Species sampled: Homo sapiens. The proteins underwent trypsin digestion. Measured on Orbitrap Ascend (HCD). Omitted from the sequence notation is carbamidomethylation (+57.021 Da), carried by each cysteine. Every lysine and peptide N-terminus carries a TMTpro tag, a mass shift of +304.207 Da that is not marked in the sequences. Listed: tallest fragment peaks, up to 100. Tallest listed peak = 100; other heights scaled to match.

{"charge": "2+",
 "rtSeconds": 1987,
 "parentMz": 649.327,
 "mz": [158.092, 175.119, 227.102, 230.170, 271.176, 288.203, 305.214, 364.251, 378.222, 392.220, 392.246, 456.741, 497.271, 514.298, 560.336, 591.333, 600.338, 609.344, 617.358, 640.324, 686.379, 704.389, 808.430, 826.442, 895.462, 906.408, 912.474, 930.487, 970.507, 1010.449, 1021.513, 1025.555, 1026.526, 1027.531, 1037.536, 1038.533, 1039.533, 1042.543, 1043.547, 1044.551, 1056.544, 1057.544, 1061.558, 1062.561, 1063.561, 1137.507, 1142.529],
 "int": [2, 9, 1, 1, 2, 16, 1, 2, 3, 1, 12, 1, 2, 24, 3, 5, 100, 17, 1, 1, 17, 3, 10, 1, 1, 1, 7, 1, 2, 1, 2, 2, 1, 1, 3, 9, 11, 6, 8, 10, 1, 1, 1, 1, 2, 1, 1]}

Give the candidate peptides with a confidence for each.
SPAGS[Phospho]PELR
Conf.: very high, 99%

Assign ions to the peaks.
  175.119 y1+
  288.203 y2+
  514.298 y4+
  906.408 y8+
  392.246 b1+
  560.336 b3+
  617.358 b4+
  1010.449 b7+
  158.092 y1-NH3+
  271.176 y2-NH3+
  497.271 y4-NH3+
  808.430 y8-H3PO4+
  686.379 b5-H3PO4+
  912.474 b7-H3PO4+
  1025.555 b8-H3PO4+
  364.251 a1+
  600.338 precursor-H3PO4++
  640.324 precursor-H2O++
  227.102 int(PE)
  305.214 cleaved tag

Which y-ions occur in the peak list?
y1, y2, y4 and y8.

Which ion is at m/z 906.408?
That's y8+ at m/z 906.408, in other words the last 8 residues (PAGSPELR), charge 1+.